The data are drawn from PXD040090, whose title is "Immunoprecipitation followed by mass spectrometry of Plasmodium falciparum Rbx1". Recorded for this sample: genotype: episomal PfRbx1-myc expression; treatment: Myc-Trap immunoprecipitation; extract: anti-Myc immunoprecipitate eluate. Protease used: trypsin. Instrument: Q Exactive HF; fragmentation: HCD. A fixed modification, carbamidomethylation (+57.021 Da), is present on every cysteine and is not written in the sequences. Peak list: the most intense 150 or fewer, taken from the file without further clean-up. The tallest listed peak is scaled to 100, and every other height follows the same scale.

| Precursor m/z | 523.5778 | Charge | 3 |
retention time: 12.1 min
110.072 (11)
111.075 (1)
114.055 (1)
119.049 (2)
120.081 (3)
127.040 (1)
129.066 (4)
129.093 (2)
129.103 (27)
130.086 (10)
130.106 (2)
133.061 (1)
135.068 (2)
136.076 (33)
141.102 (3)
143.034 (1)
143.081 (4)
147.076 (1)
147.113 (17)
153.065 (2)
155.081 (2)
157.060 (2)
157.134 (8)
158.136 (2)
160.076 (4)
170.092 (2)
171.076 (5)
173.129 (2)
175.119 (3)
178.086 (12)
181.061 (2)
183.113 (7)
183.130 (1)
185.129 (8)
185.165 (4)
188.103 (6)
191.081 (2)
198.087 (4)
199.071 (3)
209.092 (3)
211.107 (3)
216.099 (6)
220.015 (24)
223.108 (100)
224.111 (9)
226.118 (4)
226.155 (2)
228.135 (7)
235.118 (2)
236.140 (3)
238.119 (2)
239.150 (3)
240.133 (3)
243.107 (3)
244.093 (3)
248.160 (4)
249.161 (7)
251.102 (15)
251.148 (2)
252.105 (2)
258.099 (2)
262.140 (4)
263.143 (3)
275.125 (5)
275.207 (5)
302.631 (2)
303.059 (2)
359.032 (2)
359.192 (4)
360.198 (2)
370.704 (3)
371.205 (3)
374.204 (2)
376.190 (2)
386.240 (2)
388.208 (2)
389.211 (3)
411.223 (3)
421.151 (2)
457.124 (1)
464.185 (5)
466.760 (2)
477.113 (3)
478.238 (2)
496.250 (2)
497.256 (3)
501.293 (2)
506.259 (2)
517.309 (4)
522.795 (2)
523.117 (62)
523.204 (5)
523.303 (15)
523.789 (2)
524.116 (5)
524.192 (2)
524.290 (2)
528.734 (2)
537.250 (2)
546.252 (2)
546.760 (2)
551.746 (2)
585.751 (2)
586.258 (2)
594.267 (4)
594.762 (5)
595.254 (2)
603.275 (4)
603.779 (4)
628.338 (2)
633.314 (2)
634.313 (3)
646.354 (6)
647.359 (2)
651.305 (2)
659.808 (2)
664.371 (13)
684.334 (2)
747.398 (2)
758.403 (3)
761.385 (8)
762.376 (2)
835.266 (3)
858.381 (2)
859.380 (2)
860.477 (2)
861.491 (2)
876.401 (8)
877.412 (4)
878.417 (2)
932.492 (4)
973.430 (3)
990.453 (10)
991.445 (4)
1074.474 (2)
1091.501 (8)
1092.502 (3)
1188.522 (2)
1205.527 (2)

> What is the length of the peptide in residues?
Residue count: 13.

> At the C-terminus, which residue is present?
Residue: lysine (K).

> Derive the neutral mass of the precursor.
Neutral mass = 3 × (m/z − 1.00728) = 1567.712 Da.

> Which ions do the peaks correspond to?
[(223.11, "a2"), (136.08, "Y immonium"), (129.10, "y1-H2O"), (147.11, "y1"), (251.10, "b2"), (130.09, "y1-NH3"), (990.45, "y8"), (224.11, "a2 M+1"), (761.39, "y6"), (876.40, "y7"), (1091.50, "y9"), (228.14, "int(IN)"), (216.10, "int(NT)"), (188.10, "int(NT-CO)"), (646.35, "y5"), (594.76, "y10-NH3^2+"), (275.21, "y2"), (198.09, "int(NT-H2O)"), (594.27, "y10-H2O^2+"), (603.28, "y10^2+"), (517.31, "y4"), (877.41, "y7 M+1"), (603.78, "y10^2+ M+1"), (1092.50, "y9 M+1"), (371.21, "int(NQK)"), (973.43, "y8-NH3"), (243.11, "int(NQ)"), (244.09, "int(EN)"), (546.25, "y9^2+"), (537.25, "y9-H2O^2+"), (1205.53, "y10"), (252.11, "b2 M+1"), (1074.47, "y9-NH3"), (659.81, "y11^2+"), (478.24, "b4"), (859.38, "y7-NH3"), (628.34, "y5-H2O"), (858.38, "y7-H2O"), (1188.52, "y10-NH3"), (386.24, "y3-NH3"), (647.36, "y5 M+1"), (651.31, "y11-NH3^2+"), (878.42, "y7 M+2"), (130.11, "y1-H2O M+1")]

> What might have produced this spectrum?
1) SYINTNDDENQKK (99%)